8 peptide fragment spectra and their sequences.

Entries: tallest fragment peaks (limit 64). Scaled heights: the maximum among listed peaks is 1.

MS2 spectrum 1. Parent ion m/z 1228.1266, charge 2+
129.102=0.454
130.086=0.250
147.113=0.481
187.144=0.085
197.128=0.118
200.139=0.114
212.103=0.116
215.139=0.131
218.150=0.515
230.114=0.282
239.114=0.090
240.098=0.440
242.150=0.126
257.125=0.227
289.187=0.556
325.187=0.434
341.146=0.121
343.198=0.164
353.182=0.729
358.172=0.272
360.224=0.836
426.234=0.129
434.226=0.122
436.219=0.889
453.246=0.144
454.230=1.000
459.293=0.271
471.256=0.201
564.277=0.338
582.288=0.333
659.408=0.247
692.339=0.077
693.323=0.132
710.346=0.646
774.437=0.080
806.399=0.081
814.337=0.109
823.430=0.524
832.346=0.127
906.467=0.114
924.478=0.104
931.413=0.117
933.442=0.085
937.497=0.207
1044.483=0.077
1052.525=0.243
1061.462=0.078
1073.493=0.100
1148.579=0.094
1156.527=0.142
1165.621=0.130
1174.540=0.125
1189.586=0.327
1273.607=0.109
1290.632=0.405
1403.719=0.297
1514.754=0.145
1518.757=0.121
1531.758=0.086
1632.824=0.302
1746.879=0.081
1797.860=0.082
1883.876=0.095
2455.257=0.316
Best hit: [Gln->pyro-Glu]-QQLTQQLTQLTHDYDSLVAAAK (almost certain)
Peak labels:
b_4+: 454.230
b_4-H2O+: 436.219
y_4+: 360.224
b_3+: 353.182
b_6+: 710.346
y_3+: 289.187
b_7+: 823.430
y_2+: 218.150
y_1+: 147.113
y_1-H2O+: 129.102
b_2+: 240.098
a_3+: 325.187
y_12+: 1290.632
b_5-H2O+: 564.277
b_5+: 582.288
y_11+: 1189.586
prec+: 2455.257
y_15+: 1632.824
b_12+: 1403.719
internal-TQ: 230.114
internal-TQQ: 358.172
y_5+: 459.293
y_1-NH3+: 130.086
y_7+: 659.408
internal-QQ: 257.125
y_9+: 937.497
internal-QLTQ: 471.256
y_4-NH3+: 343.198
y_14-NH3+: 1514.754
b_6-NH3+: 693.323
internal-LT: 215.139
b_10+: 1165.621
a_4+: 426.234
internal-QL: 242.150
b_13+: 1518.757
internal-LT-H2O: 197.128
a_2+: 212.103
y_2-H2O+: 200.139
b_8-H2O+: 906.467
y_12-NH3+: 1273.607
b_8+: 924.478
b_16+: 1883.876
internal-TH: 239.114
internal-LT-CO: 187.144
b_16-H2O++: 933.442
b_7-NH3+: 806.399
y_8+: 774.437
b_6-H2O+: 692.339

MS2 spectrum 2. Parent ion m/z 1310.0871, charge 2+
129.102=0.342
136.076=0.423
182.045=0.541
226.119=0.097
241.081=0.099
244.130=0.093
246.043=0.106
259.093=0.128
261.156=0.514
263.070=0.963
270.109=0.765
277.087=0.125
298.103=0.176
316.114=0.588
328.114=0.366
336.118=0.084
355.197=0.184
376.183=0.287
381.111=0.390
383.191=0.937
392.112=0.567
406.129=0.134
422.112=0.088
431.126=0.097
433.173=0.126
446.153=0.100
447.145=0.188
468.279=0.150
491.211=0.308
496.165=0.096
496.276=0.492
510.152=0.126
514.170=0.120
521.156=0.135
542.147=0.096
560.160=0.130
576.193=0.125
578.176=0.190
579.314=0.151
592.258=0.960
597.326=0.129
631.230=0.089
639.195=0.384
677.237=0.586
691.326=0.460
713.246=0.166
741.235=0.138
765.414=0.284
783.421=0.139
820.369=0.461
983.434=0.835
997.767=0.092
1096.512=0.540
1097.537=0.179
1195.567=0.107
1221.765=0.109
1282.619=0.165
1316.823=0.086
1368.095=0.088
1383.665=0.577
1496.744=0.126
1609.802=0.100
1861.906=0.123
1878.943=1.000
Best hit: DM[Oxidation]EEGYPGDLITSVIYEVTDDNK (almost certain)
Peak labels:
y_17+: 1878.943
b_2+: 263.070
y_5+: 592.258
internal-PGDL: 383.191
y_8+: 983.434
internal-PGD: 270.109
internal-EEG: 316.114
b_6-CH4SO+: 677.237
y_12+: 1383.665
b_3+: 392.112
y_9+: 1096.512
y_2+: 261.156
internal-PGDLI: 496.276
y_7+: 820.369
y_6+: 691.326
immonium Y: 136.076
b_3-CH4SO+: 328.114
y_1-H2O+: 129.102
y_4+: 491.211
y_3+: 376.183
b_5+: 578.176
internal-EEG-H2O: 298.103
a_6+: 713.246
y_11+: 1282.619
b_6+: 741.235
b_4+: 521.156
internal-M[Oxidation]EE: 406.129
b_5-H2O+: 560.160
internal-PGDLIT: 597.326
internal-EE: 259.093
internal-YPGD: 433.173
y_13+: 1496.744
internal-M[Oxidation]E: 277.087
y_17-NH3+: 1861.906
internal-TDDN: 446.153
internal-EE-H2O: 241.081
y_2-NH3+: 244.130

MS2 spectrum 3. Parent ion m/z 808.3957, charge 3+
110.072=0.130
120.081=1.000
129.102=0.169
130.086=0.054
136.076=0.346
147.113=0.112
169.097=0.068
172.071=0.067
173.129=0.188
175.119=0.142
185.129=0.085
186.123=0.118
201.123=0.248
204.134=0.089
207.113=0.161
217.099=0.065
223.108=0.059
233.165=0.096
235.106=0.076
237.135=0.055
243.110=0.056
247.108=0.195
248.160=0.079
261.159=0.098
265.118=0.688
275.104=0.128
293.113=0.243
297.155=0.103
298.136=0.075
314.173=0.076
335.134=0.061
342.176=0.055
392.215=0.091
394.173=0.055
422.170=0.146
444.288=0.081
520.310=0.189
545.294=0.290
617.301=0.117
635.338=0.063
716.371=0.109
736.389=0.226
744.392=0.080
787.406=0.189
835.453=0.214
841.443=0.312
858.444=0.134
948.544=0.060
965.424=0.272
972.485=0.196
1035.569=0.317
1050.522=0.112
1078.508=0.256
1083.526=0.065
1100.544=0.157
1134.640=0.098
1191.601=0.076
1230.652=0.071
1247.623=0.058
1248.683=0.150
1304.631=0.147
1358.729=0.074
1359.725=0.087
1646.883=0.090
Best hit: EYFSSYGNVQNVSIVTDKSTGK (almost certain)
Peak labels:
immonium F: 120.081
a_2+: 265.118
immonium Y: 136.076
y_10+: 1035.569
internal-SI: 201.123
b_2+: 293.113
y_7+: 736.389
y_8+: 835.453
y_5+: 520.310
internal-SI-CO: 173.129
y_1-H2O+: 129.102
internal-FS-CO: 207.113
y_12+: 1248.683
b_3-H2O+: 422.170
b_2-H2O+: 275.104
y_2-H2O+: 186.123
y_1+: 147.113
y_11+: 1134.640
y_4+: 392.215
y_16+: 1646.883
y_2+: 204.134
y_13-NH3+: 1359.725
internal-FS: 235.106
y_13-H2O+: 1358.729
internal-GN: 172.071
internal-FS-H2O: 217.099
y_6+: 635.338
internal-YGN: 335.134
y_9+: 948.544
internal-QN: 243.110
internal-NVQ: 342.176
y_1-NH3+: 130.086

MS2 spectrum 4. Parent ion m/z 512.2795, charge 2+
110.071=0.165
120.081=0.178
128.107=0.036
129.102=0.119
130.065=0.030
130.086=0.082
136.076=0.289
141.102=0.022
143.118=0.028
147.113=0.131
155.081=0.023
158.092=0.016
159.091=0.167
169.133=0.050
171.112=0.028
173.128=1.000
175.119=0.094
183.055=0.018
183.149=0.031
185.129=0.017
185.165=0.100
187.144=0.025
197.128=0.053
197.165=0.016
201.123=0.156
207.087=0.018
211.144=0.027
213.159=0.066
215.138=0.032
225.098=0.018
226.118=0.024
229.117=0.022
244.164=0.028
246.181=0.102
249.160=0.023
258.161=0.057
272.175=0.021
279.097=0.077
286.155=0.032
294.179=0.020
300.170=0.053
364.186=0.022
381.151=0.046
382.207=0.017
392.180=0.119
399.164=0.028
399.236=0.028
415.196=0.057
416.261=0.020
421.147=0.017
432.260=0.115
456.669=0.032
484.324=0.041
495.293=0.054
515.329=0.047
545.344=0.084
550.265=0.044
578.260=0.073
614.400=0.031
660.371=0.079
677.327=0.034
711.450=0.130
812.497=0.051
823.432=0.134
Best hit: SLYDIWVK (almost certain)
Peak labels:
a_2+: 173.128
immonium Y: 136.076
immonium W: 159.091
b_2+: 201.123
y_6+: 823.432
y_1+: 147.113
internal-LYD: 392.180
y_1-H2O+: 129.102
y_3+: 432.260
y_2+: 246.181
y_4+: 545.344
y_1-NH3+: 130.086
y_5+: 660.371
internal-YD: 279.097
internal-YDIW: 578.260
internal-DIW: 415.196
internal-WV-CO: 258.161
internal-IW: 300.170
internal-WV: 286.155
internal-IWV: 399.236
b_3+: 364.186
internal-DI: 229.117
internal-IW-CO: 272.175

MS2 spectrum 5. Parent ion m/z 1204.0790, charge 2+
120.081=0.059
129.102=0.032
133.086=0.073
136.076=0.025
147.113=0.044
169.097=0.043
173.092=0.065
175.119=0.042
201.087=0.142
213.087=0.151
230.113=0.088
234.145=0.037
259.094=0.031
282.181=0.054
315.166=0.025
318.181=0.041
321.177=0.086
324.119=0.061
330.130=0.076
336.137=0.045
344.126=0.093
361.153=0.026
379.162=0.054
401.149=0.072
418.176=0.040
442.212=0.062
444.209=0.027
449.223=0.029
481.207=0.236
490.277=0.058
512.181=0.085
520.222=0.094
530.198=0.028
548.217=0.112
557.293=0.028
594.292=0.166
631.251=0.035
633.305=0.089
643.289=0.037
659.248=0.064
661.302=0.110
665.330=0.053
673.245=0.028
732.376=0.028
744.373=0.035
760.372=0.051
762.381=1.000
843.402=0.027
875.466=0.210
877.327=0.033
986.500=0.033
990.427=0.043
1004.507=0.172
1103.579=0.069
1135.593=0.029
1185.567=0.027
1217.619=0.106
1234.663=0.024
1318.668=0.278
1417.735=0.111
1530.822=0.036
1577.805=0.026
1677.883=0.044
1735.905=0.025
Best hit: AEEPDMGFLVTNVELPALC[Carbamidomethyl]SSK (almost certain)
Peak labels:
y_7+: 762.381
y_12+: 1318.668
y_4+: 481.207
y_8+: 875.466
y_9+: 1004.507
y_5+: 594.292
internal-PD: 213.087
b_2+: 201.087
internal-PDMGF: 548.217
y_13+: 1417.735
internal-PDMGFL: 661.302
y_11+: 1217.619
internal-PDM: 344.126
y_3+: 321.177
b_3+: 330.130
internal-PDMG: 401.149
y_10+: 1103.579
a_2+: 173.092
internal-PALC[Carbamidomethyl]: 442.212
immonium F: 120.081
internal-LPA: 282.181
y_6+: 665.330
internal-MGF: 336.137
y_15+: 1677.883
y_1+: 147.113
internal-PA: 169.097
b_9+: 990.427
internal-GFL: 318.181
y_2+: 234.145
y_14+: 1530.822
y_7-H2O+: 744.373
y_9-H2O+: 986.500
y_1-H2O+: 129.102
internal-EE: 259.094
internal-MGFL: 449.223
b_6+: 673.245
internal-TNVE: 444.209
internal-LC[Carbamidomethyl]S: 361.153
internal-VTN: 315.166

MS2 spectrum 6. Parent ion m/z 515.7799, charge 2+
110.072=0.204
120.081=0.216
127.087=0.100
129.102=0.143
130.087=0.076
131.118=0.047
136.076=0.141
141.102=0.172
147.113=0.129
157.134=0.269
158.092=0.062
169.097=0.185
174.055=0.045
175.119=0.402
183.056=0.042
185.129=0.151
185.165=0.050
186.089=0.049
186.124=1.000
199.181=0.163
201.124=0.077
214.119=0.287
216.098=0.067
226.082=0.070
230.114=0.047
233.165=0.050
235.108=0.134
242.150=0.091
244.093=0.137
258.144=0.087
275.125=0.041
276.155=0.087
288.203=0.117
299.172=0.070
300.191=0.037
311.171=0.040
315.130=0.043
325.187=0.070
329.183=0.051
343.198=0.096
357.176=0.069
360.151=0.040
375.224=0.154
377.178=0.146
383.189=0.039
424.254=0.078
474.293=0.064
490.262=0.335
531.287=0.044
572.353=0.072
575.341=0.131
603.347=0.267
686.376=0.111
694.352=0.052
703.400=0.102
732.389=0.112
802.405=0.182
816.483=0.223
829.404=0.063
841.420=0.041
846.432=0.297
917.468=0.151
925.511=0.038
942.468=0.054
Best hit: LANEILSDR (almost certain)
Peak labels:
y_1+: 175.119
y_4+: 490.262
y_7+: 846.432
a_2+: 157.134
y_5+: 603.347
y_8+: 917.468
b_2+: 185.129
y_3+: 377.178
y_6+: 732.389
b_3+: 299.172
internal-NEI: 357.176
y_7-NH3+: 829.404
y_1-NH3+: 158.092
internal-ANE: 315.130
y_3-NH3+: 360.151

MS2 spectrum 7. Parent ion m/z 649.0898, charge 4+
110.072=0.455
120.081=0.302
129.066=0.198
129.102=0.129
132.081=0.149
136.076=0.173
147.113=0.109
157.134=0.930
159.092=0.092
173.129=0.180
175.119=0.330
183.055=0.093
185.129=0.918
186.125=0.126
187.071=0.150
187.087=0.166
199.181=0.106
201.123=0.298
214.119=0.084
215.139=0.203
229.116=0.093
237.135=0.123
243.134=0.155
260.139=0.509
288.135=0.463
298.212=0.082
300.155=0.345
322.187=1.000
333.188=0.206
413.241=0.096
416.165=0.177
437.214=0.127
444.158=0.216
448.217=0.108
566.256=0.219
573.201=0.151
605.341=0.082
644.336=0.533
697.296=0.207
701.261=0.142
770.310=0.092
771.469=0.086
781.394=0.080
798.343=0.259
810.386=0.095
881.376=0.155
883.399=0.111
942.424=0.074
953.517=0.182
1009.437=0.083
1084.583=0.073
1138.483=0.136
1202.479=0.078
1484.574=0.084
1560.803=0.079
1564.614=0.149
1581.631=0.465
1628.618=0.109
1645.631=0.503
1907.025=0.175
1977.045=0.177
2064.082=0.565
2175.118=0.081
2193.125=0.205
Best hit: TWLESAGSALRPSLLTEHPVDSAR (highly likely)
Peak labels:
y_20+: 2064.082
y_6+: 644.336
a_2+: 260.139
b_2+: 288.135
immonium H: 110.072
y_1+: 175.119
y_3+: 333.188
y_21+: 2193.125
y_18++: 953.517
y_19+: 1977.045
y_4+: 448.217
immonium W: 159.092
y_21-H2O+: 2175.118
y_7+: 781.394
y_14-NH3+: 1560.803

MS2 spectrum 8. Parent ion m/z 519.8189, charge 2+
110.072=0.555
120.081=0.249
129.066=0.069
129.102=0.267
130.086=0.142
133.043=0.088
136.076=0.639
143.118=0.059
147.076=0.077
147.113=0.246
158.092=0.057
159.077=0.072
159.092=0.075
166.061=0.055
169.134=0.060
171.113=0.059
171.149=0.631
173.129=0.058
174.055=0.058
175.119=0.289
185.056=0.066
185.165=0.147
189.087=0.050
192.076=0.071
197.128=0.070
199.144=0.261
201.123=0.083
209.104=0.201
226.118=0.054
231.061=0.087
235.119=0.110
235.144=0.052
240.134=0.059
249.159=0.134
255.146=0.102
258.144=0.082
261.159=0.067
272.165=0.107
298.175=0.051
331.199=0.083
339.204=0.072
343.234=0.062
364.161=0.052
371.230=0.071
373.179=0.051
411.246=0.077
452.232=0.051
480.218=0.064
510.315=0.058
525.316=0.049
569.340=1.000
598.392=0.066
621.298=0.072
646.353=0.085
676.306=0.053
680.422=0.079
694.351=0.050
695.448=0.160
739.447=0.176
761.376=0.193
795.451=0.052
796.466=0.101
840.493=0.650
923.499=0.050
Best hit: VVTGLPVTPR (highly likely)
Peak labels:
y_5+: 569.340
y_8+: 840.493
a_2+: 171.149
y_1+: 175.119
b_2+: 199.144
y_7+: 739.447
y_2-NH3+: 255.146
internal-VTG: 258.144
b_4-H2O+: 339.204
internal-VTGL: 371.230
internal-VTG-H2O: 240.134
y_1-NH3+: 158.092
internal-PVT: 298.175

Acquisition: Organisms in this study: Spodoptera frugiperda and Trichoplusia ni. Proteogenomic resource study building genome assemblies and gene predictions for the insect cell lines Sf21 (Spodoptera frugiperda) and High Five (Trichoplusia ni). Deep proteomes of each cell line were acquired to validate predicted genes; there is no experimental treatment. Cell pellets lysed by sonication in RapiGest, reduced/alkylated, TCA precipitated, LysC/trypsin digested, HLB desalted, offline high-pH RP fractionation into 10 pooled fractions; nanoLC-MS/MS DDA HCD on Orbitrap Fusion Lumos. Digested with trypsin. Processing: isotope clusters collapsed and converted to charge 1; other peaks left as measured.